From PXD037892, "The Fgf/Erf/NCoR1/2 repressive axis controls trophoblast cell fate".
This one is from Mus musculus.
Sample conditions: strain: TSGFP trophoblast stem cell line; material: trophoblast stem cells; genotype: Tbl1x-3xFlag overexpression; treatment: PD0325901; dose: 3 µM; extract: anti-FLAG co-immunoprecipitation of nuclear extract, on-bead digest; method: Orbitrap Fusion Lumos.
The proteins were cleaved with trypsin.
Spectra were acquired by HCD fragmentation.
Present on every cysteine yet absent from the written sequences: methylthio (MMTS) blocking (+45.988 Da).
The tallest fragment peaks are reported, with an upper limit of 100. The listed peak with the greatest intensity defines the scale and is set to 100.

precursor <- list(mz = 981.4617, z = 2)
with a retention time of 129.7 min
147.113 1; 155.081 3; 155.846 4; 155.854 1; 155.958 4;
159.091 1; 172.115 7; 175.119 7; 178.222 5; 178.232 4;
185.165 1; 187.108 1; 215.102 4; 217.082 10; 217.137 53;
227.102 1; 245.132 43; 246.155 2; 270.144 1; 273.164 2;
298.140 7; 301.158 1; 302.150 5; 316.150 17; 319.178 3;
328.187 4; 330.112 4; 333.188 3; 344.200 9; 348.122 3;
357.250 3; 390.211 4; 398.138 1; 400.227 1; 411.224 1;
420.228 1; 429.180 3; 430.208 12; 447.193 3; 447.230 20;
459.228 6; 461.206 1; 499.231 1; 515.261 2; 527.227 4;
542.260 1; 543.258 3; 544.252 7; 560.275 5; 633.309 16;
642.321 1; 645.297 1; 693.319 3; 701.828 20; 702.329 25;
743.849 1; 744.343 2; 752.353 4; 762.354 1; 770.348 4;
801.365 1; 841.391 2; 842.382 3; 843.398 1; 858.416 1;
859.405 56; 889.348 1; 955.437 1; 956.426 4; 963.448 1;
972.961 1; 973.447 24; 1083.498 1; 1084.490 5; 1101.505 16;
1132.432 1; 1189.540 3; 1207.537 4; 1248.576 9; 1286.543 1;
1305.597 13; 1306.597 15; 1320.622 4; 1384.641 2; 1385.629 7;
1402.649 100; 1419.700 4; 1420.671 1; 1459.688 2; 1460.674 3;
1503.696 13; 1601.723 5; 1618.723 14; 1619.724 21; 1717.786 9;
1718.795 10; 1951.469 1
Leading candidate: MIVDTPGFQNPEWGGSAR
P(correct): 99%
Elemental formula: C86H128N24O27S
Monoisotopic mass: 1960.9101 Da
Explained intensity: 86%
Taxon: Mus musculus
Termini: one end was not made by the enzyme
Order not shown by the fragments: M1-I2
Fragment ions:
- 155.081: int(PG)
- 159.091: imm W
- 175.119: y1
- 187.108: int(VD-CO)
- 215.102: int(VD)
- 217.082: int(DT)
- 217.137: a2
- 227.102: int(PE)
- 245.132: b2
- 246.155: y2
- 298.140: int(VDT-H2O)
- 302.150: int(PGF)
- 316.150: int(VDT)
- 328.187: int(IVD)
- 333.188: y3
- 344.200: b3
- 390.211: y4
- 430.208: y5-NH3
- 447.230: y5
- 459.228: b4
- 527.227: int(NPEW)
- 542.260: b5-H2O
- 544.252: int(PGFQN)
- 560.275: b5
- 633.309: y6
- 693.319: y13-NH3++
- 701.828: y13++
- 702.329: y13++ M+1
- 744.343: y7-H2O
- 752.353: y14++
- 762.354: y7
- 841.391: y8-H2O
- 842.382: y8-NH3
- 859.405: y8
- 955.437: y9-H2O
- 956.426: y9-NH3
- 973.447: y9
- 1083.498: y10-H2O
- 1084.490: y10-NH3
- 1101.505: y10
- 1248.576: y11
- 1305.597: y12
- 1306.597: y12 M+1
- 1384.641: y13-H2O
- 1385.629: y13-NH3
- 1402.649: y13
- 1503.696: y14
- 1618.723: y15
- 1619.724: y15 M+1
- 1717.786: y16
- 1718.795: y16 M+1